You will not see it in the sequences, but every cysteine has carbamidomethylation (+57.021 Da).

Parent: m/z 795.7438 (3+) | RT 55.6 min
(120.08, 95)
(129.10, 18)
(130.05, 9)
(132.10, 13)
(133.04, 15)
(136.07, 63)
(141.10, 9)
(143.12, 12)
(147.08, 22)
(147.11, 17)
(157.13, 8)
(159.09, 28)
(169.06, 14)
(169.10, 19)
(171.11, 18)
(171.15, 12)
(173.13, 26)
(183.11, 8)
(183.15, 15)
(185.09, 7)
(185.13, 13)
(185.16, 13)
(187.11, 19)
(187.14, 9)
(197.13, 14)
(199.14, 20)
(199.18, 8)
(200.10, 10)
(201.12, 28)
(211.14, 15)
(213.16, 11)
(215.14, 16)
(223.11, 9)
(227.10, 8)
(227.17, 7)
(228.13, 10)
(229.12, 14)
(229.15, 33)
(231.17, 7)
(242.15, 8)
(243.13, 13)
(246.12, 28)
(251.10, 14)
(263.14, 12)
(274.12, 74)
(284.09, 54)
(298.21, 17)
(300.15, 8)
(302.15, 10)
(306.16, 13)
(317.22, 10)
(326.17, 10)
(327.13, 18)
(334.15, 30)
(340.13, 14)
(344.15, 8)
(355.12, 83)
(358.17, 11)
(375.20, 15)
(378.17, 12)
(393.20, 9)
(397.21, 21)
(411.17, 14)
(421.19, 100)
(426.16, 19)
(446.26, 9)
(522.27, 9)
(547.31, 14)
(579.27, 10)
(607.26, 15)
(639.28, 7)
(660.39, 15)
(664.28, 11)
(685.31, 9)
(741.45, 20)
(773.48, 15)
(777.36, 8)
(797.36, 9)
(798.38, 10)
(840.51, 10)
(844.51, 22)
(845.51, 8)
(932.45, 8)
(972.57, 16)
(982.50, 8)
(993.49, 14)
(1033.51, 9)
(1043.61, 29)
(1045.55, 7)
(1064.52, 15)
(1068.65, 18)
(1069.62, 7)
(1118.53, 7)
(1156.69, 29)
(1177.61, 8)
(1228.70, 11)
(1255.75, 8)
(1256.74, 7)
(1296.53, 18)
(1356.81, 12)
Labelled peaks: y1 = 147.11; y3 = 317.22; y4 = 446.26; y5 = 547.31; y6 = 660.39; y7 = 773.48; y8 = 844.51; y9 = 972.57; y10 = 1043.61; y11 = 1156.69; y12 = 1255.75; y13 = 1356.81; b2 = 169.06; b3 = 284.09; b4 = 355.12; b5 = 426.16; y1-H2O = 129.10; a4 = 327.13; AAG internal = 200.10; AII internal = 298.21; EGL internal = 300.15
Sequences that fit:
1) AN(-nh3)DAAGDGTTTATVLAQAIITEGLK | likely, 70%
2) something unlisted | unlikely, 30%
Measured neutral mass: 2384.210 Da

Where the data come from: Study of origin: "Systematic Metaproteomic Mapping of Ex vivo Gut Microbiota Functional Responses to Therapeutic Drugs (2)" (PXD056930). Experimental condition: organism: human gut metagenome; material: feces (ex vivo cultured gut microbiota). The protease used was trypsin. MS instrument: Orbitrap Exploris 480 | fragmentation: HCD.